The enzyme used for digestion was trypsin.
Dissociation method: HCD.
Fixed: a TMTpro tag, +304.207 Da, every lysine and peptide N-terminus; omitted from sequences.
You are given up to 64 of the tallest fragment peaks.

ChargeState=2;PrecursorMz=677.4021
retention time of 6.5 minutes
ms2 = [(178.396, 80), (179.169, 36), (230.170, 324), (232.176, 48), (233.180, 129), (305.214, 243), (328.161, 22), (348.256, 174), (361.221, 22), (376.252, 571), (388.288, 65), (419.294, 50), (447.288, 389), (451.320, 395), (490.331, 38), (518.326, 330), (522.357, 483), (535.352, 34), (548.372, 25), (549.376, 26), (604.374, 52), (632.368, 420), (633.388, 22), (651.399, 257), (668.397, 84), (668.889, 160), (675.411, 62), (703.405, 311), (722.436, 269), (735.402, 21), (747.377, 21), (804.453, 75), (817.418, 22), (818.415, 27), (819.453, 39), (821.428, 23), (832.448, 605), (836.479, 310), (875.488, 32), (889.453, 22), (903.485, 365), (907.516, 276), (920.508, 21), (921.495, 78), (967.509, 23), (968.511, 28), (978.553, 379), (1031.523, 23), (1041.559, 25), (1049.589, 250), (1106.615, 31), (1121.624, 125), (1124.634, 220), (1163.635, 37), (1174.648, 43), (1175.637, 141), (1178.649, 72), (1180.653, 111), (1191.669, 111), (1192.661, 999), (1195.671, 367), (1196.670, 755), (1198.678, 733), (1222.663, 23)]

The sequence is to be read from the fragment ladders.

Neutral precursor mass: 1352.790 Da, from m/z 677.4021 at charge 2+.

y ions read from the C-terminal end; the starting point is water plus a proton (19.018):
y1 451.320: +432.302 = K(+304.21)
y2 522.357: +71.037 = A
y3 651.399: +129.042 = E
y4 722.436: +71.037 = A
y5 836.479: +114.043 = N
y6 907.516: +71.037 = A
y7 978.553: +71.037 = A
The gap from the last y ion to the whole peptide (MH+) is 375.24, which corresponds to A with the terminal +304.21

Stepping through the b ions from the N-terminus, beginning from a proton (1.007):
b1 376.252: +375.245 = A with the terminal +304.21
b2 447.288: +71.036 = A
b3 518.326: +71.038 = A
b4 632.368: +114.042 = N
b5 703.405: +71.037 = A
b6 832.448: +129.043 = E
b7 903.485: +71.037 = A
Taking water and the last b ion from MH+ leaves 432.30 = K(+304.21)

The matching peptide is AAANAEAK; 1352.791 Da is its calculated mass.

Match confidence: confident, 99%
Labelled peaks: intact tag at 305.214, int(AANA) at 328.161, a(1) at 348.256, b(1) at 376.252, a(2) at 419.294, b(2) at 447.288, y(1) at 451.320, a(3) at 490.331, b(3) at 518.326, y(2) at 522.357, a(4) at 604.374, b(4) at 632.368, y(3)-18 at 633.388, y(3) at 651.399, p-18^2 at 668.397, p-17^2 at 668.889, a(5) at 675.411, b(5) at 703.405, y(4) at 722.436, a(6) at 804.453, y(5)-17 at 819.453, b(6) at 832.448, y(5) at 836.479, a(7) at 875.488, b(7) at 903.485, y(6) at 907.516, y(7) at 978.553